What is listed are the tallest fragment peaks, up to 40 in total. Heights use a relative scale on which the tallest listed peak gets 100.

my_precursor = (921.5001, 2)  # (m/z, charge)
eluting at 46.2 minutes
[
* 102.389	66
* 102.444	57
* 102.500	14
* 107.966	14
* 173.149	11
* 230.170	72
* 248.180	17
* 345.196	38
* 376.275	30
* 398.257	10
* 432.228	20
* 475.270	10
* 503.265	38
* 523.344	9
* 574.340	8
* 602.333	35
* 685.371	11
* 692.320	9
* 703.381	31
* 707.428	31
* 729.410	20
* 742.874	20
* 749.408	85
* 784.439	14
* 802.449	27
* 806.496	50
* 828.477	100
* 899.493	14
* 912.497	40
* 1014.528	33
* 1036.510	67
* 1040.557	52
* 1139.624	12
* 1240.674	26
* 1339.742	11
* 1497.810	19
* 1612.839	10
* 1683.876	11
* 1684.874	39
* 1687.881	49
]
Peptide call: (tmt)-DSAVTVPDVPSFK(tmt), carrying a sodium ion in place of a proton (+21.982 Da) at an undetermined site
Match probability: 0.90
Also possible: none in contention
Protein: Hemocyanin subunit 6 (K4EJG5)
Protein positions: 560-572
Observed mass: 1840.986 Da
Interpreted peaks:
- 376.275: y1
- 523.344: y2
- 707.428: y4
- 806.496: y5
- 1040.557: y7
- 1139.624: y8
- 1240.674: y9
- 1339.742: y10
- 1497.810: y12
- 749.408: y12^2
- 345.196: b1
- 432.228: b2
- 503.265: b3
- 602.333: b4
- 703.381: b5
- 802.449: b6
- 1036.510: b8
- 685.371: b5-H2O
- 784.439: b6-H2O
- 475.270: a3
- 574.340: a4
- 912.497: p-H2O^2
- 230.170: whole tag

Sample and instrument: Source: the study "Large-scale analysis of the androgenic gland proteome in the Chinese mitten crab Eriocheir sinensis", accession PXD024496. This sample is of Eriocheir sinensis origin. Conditions of this sample: material: androgenic gland. The peptides result from digestion with trypsin. For these measurements the instrument was Q Exactive HF and fragmentation was done by HCD.